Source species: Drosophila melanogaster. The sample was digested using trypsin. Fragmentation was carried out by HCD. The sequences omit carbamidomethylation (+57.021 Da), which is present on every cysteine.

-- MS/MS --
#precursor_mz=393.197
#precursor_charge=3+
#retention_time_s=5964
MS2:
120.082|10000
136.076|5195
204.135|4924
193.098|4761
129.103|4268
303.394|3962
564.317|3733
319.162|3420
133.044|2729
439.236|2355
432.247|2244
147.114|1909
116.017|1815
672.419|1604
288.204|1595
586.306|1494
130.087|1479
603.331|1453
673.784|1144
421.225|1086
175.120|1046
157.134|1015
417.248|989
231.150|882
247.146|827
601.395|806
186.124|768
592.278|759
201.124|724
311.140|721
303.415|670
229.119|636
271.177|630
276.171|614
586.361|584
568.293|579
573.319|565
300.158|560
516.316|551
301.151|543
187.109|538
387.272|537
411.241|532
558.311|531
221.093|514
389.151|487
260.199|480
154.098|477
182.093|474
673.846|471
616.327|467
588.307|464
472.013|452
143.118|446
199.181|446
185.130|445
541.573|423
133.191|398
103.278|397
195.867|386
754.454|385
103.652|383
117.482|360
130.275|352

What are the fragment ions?
Imm-F = 120.08 | y1-H2O = 129.10 | y1-NH3 = 130.09 | Imm-C(cam) = 133.04 | Imm-Y = 136.08 | y1 = 147.11 | y2-H2O = 186.12 | y2-NH3 = 187.11 | int LD-CO = 201.12 | y2 = 204.14 | int LD = 229.12 | b2 = 276.17 | y3-H2O = 301.15 | int FY = 311.14 | y3 = 319.16 | int CLD = 389.15 | a3 = 411.24 | b3-H2O = 421.23 | y4 = 432.25 | b3 = 439.24 | a4 = 558.31 | b4-H2O = 568.29 | b4 = 586.31 | y5 = 592.28

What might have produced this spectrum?
1. KFYFCLDGK [99%]